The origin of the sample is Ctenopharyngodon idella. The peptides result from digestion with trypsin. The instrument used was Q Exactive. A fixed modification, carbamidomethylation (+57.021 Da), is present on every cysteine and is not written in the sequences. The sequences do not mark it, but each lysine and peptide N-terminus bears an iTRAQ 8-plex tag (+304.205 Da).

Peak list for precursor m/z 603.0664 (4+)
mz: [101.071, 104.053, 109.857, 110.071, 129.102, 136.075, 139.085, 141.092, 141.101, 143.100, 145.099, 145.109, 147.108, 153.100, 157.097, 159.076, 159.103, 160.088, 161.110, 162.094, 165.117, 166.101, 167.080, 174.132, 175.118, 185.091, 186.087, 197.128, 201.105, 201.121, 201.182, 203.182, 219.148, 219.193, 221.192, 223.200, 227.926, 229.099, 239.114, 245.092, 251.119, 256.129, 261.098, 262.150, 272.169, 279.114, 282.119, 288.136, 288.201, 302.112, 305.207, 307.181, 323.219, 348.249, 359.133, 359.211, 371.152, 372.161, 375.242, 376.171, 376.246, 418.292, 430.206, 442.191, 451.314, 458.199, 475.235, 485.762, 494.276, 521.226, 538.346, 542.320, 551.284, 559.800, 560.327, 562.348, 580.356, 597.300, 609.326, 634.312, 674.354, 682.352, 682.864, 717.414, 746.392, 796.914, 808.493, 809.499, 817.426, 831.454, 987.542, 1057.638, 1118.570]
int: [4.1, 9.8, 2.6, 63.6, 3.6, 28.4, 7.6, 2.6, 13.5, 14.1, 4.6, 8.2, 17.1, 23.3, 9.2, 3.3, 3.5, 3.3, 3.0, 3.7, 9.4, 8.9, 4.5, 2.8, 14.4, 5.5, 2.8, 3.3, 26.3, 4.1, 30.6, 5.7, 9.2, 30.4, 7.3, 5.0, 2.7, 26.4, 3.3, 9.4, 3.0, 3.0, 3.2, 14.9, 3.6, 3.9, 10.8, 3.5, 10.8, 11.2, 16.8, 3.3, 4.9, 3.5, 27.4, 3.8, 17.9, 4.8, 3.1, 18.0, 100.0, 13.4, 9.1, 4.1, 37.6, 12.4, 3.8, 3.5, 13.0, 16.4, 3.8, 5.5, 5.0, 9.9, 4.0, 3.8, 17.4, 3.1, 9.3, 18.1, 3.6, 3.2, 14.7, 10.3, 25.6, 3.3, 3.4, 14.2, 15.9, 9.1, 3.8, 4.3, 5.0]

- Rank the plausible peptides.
  APSADAPMFVMGVNHEK - 0.99

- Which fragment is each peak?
  376.246  b1
110.071  H immonium
451.314  y1
746.392  b5
371.152  internal PSAD
580.356  y2
305.207  whole tag
817.426  b6
682.864  y9++
494.276  y6++
717.414  y3
559.800  y7++
104.053  M immonium
609.326  y8++
831.454  y4
542.320  b3-H2O
1118.570  y7
551.284  y7-NH3++
442.191  internal PSADA
560.327  b3
359.211  y3++
475.235  internal PMFV
562.348  y2-H2O
987.542  y6
674.354  y9-NH3++
348.249  a1
485.762  y6-NH3++
288.136  internal VMG
796.914  y11++
256.129  internal PSA

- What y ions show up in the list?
  y1, y2, y3, y4, y6, y7, y8, y9 and y11.

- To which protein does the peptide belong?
  glyceraldehyde-3-phosphate dehydrogenase (phosphorylating) (GAPDH, K9J9Z6), residues 90 to 106.

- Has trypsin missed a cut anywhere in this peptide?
  No.